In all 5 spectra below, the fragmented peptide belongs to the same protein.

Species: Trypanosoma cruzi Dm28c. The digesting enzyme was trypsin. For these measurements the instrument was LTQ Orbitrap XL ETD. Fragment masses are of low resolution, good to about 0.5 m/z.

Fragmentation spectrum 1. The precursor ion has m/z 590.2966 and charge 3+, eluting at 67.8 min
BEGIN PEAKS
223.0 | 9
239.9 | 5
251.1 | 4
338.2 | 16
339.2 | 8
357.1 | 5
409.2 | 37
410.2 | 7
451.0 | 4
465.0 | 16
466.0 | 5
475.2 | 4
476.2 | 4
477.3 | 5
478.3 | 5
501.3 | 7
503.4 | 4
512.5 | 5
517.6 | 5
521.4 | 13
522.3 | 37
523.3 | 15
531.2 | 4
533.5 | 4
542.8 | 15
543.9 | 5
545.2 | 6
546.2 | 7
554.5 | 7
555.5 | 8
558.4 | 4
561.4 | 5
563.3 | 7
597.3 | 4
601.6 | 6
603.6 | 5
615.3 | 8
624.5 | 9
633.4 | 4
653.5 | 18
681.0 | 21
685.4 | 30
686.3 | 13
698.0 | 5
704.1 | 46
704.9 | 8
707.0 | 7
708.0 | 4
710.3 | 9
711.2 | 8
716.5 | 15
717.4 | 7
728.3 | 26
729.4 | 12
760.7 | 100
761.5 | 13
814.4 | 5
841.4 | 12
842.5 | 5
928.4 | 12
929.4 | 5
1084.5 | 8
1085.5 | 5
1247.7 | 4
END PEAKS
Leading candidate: EQVEEILNEYLAYR [99%]
Fragment matches:
mz,ion
338.2,y2
357.1,b3
409.2,y3
410.2,y3+i
465.0,y7²⁺
478.3,b8²⁺
521.4,y8²⁺
522.3,y4
523.3,y4+i
542.8,b9²⁺
597.3,b5-H2O
624.5,b10²⁺
681.0,b11²⁺
685.4,y5
686.3,y5+i
707.0,y11²⁺
710.3,b6-H2O
716.5,b12²⁺
728.3,b6
729.4,b6+i
814.4,y6
841.4,b7
842.5,b7+i
928.4,y7
929.4,y7+i
1084.5,b9
1085.5,b9+i
1247.7,b10

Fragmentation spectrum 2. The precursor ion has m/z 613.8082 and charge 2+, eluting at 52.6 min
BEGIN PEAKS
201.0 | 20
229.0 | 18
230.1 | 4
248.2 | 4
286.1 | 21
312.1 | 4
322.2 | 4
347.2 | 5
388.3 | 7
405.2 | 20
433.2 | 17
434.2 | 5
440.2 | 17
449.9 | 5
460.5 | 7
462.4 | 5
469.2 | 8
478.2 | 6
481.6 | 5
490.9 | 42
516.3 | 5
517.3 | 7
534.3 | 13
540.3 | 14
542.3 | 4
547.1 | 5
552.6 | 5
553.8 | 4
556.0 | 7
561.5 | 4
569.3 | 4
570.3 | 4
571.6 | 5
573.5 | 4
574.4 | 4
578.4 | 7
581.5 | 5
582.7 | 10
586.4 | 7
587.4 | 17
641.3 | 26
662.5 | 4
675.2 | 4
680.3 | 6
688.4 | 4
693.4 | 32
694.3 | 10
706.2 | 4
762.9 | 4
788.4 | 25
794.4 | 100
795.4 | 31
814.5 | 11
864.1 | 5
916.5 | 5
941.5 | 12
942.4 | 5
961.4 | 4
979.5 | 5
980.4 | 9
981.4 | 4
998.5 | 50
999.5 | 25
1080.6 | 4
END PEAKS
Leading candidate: DLGFTTNMVTK [99%]
Fragment matches:
mz,ion
201.0,a2
229.0,b2
248.2,y2
286.1,b3
347.2,y3
405.2,a4
433.2,b4
434.2,b4+i
478.2,y4
490.9,y9-H2O²⁺
516.3,b5-H2O
534.3,b5
693.4,y6
694.3,y6+i
794.4,y7
795.4,y7+i
941.5,y8
942.4,y8+i
961.4,b9-H2O
979.5,b9
980.4,y9-H2O
998.5,y9
999.5,y9+i
1080.6,b10

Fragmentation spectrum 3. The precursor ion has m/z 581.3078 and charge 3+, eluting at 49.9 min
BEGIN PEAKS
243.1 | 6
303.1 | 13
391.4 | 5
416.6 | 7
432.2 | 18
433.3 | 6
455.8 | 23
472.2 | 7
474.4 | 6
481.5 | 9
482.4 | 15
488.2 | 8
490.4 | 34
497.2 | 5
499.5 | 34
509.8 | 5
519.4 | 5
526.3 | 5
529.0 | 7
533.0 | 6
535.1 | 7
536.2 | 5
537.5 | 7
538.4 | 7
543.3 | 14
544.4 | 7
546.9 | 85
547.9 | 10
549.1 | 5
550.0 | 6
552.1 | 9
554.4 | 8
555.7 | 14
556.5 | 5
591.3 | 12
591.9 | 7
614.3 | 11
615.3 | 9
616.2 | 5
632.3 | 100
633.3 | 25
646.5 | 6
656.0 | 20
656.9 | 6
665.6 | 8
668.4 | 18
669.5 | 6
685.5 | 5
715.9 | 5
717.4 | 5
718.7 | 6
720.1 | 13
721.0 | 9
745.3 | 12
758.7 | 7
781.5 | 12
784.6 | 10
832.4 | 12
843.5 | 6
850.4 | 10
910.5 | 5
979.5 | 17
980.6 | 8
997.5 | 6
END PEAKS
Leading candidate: SRIDPVLESLAEEQR [99%]
Fragment matches:
mz,ion
303.1,y2
391.4,b7²⁺
416.6,y7²⁺
432.2,y3
433.3,y3+i
455.8,b8²⁺
472.2,b4
481.5,y8²⁺
490.4,b9-H2O²⁺
499.5,b9²⁺
543.3,y4-H2O
546.9,b10-H2O²⁺
555.7,b10²⁺
591.3,b11²⁺
614.3,y5-H2O
632.3,y5
633.3,y5+i
656.0,b12²⁺
668.4,b6
669.5,b6+i
745.3,y6
781.5,b7
784.6,b14²⁺
832.4,y7
910.5,b8
979.5,b9-H2O
980.6,b9-H2O+i
997.5,b9

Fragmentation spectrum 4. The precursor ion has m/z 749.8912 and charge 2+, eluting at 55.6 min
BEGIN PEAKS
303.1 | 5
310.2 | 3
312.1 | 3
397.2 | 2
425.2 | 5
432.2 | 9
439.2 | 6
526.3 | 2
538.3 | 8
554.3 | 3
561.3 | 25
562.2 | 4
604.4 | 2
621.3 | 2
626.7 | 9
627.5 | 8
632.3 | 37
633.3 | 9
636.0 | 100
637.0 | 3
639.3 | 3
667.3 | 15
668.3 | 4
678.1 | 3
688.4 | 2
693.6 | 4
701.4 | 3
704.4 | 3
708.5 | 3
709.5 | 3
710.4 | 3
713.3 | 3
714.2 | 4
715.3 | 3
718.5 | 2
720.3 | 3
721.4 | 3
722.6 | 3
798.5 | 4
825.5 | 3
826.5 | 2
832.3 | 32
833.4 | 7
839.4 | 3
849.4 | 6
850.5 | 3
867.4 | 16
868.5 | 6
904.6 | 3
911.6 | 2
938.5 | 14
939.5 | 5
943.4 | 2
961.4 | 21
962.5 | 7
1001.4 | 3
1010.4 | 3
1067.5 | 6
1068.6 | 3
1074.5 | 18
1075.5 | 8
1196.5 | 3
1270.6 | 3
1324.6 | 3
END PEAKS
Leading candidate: IDPVLESLAEEQR [99%]
Fragment matches:
mz,ion
303.1,y2
397.2,a4
425.2,b4
432.2,y3
538.3,b5
561.3,y4
562.2,y4+i
626.7,y11-H2O²⁺
632.3,y5
633.3,y5+i
636.0,y11²⁺
639.3,a6
667.3,b6
668.3,b6+i
832.3,y7
833.4,y7+i
839.4,a8
849.4,b8-H2O
850.5,b8-H2O+i
867.4,b8
868.5,b8+i
938.5,b9
939.5,b9+i
943.4,y8-H2O
961.4,y8
962.5,y8+i
1067.5,b10
1068.6,b10+i
1074.5,y9
1075.5,y9+i
1196.5,b11
1270.6,y11
1324.6,b12

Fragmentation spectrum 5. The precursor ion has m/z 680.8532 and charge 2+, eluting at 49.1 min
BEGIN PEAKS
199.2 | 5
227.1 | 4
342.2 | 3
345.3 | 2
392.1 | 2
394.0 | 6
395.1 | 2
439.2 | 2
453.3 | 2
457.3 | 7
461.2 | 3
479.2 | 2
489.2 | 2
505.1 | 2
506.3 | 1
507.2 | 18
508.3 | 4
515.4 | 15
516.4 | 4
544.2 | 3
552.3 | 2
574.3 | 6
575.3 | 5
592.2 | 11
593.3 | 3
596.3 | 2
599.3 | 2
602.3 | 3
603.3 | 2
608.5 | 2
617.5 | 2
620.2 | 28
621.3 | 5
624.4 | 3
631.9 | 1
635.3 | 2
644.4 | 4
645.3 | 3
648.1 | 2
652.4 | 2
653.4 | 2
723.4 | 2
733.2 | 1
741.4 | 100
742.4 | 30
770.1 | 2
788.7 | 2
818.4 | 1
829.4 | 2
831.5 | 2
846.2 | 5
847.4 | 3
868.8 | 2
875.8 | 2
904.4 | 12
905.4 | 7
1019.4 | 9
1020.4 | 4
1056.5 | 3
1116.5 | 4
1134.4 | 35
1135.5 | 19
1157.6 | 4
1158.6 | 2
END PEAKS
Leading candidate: LIDDYPEPLTGK [99%]
Fragment matches:
mz,ion
199.2,a2
227.1,b2
342.2,b3
457.3,b4
515.4,y5
516.4,y5+i
592.2,a5
602.3,b5-H2O
620.2,b5
621.3,b5+i
624.4,y11²⁺
644.4,y6
723.4,y7-H2O
741.4,y7
742.4,y7+i
846.2,b7
847.4,b7+i
904.4,y8
905.4,y8+i
1019.4,y9
1020.4,y9+i
1056.5,b9
1116.5,y10-H2O
1134.4,y10
1135.5,y10+i
1157.6,b10
1158.6,b10+i

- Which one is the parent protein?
  Uncharacterized protein (TCDM_04899, V5AZU2).

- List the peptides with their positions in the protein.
  LIDDYPEPLTGK (59-70), EQVEEILNEYLAYR (293-306), SRIDPVLESLAEEQR (307-321), IDPVLESLAEEQR (309-321), DLGFTTNMVTK (349-359).

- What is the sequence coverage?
  12% of the protein: 52 of 421 residues.